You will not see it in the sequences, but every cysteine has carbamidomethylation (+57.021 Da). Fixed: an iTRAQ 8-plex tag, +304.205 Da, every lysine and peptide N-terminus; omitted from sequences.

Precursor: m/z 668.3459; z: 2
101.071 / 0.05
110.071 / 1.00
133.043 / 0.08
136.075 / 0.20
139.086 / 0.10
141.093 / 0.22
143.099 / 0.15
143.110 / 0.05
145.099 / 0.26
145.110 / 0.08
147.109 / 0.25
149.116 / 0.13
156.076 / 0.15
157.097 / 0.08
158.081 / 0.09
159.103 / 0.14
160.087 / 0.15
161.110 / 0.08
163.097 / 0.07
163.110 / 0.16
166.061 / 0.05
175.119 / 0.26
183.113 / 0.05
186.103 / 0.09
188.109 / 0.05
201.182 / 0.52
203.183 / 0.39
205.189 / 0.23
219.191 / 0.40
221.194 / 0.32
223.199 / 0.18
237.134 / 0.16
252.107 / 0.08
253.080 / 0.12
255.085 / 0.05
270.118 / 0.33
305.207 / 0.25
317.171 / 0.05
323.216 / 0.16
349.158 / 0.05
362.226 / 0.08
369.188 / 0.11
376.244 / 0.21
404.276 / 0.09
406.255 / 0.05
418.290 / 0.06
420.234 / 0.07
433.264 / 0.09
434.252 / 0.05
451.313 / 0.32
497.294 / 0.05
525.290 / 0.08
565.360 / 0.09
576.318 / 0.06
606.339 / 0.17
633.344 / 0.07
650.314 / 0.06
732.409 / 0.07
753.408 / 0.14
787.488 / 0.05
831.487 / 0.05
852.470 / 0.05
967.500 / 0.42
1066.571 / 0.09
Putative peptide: ATEFVDVHN
Estimated confidence: very strong
Modified residues: only the fixed ones
Elemental formula: C52[13C]7H90N15[15N]O19
Precursor error: -0.1 ppm
Bond coverage: 6 of 8
From protein: Probable methylmalonate-semialdehyde/malonate-semialdehyde dehydrogenase [acylating], mitochondrial (C7M84_007473, A0A423TC54)
Residues: 78-86
Taxon: Penaeus vannamei
Observed mass: 1334.677 Da
Termini: one end was not made by the enzyme
Order not fixed by the main ion series: T2-E3, H8-N9
Fragment matches: {"110.071": "immonium H", "252.107": "y2-H2O", "270.118": "y2", "369.188": "y3", "376.244": "b1", "606.339": "b3", "753.408": "b4", "852.470": "b5", "967.500": "b6", "1066.571": "b7"}

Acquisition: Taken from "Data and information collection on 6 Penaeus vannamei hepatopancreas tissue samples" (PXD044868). The biological source of the sample is Penaeus vannamei. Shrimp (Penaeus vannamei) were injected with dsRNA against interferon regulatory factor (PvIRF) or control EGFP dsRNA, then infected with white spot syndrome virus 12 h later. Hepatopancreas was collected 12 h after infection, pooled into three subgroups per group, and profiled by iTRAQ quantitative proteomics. The sample: material: hepatopancreas; treatment: white spot syndrome virus infection; time: 12 h post infection. The peptides come from proteins digested with trypsin. MS/MS acquired on Q Exactive HF.